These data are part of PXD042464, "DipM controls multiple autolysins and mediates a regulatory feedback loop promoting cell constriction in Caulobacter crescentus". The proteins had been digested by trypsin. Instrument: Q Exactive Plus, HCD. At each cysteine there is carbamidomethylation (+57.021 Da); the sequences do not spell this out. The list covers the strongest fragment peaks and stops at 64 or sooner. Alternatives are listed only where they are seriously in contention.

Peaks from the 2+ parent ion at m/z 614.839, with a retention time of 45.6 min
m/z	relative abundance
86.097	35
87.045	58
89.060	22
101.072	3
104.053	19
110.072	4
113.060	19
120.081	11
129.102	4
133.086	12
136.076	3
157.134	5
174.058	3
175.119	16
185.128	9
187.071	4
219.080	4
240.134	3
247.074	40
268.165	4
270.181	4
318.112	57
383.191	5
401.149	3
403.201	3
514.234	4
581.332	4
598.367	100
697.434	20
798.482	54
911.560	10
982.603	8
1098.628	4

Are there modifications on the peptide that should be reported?
No modifications to list.

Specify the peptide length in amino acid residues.
Number of residues: 12.

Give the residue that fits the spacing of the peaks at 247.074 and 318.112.
Gap: 71.038 | Match: alanine (A) | Residue mass: 71.037

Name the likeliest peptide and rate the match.
MDALTVPAAALR (secure)

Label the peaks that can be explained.
Imm-L/I = 86.10, Imm-M = 104.05, AL-CO internal = 157.13, y1 = 175.12, AL internal = 185.13, DA internal = 187.07, a2 = 219.08, PAA internal = 240.13, b2 = 247.07, VPA internal = 268.17, b3 = 318.11, b5-H2O = 514.23, y6 = 598.37, y7 = 697.43, y8 = 798.48, y9 = 911.56, y10 = 982.60